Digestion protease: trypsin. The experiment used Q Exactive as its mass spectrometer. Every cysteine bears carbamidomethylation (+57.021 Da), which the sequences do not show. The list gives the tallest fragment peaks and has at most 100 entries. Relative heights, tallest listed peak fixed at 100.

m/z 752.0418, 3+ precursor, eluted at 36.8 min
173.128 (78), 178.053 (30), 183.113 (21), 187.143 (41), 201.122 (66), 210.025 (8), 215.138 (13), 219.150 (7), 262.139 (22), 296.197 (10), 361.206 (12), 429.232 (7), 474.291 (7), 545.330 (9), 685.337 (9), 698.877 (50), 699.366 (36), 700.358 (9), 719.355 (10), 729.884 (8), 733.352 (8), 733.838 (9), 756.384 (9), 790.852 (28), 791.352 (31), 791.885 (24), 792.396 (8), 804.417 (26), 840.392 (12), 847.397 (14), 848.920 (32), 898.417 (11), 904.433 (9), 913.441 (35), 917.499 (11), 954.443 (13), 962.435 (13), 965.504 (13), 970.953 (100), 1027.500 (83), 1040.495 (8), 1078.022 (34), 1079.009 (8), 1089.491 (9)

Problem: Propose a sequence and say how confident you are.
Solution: VTLDENADFRQPGHEALVDK
Estimated confidence: very strong
Other contenders: none in contention

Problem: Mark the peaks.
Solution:
y2 262.139
y3 361.206
y4 474.291
y5 545.330
y9 965.504
y12^2 698.877
y13^2 756.384
y15^2 848.920
y16^2 913.441
y17^2 970.953
y18^2 1027.500
y18^3 685.337
y19^2 1078.022
b2 201.122
b4 429.232
y16-H2O^2 904.433
y17-NH3^2 962.435
b2-H2O 183.113
b3-H2O 296.197
a2 173.128
internal TL-CO 187.143
internal TL 215.138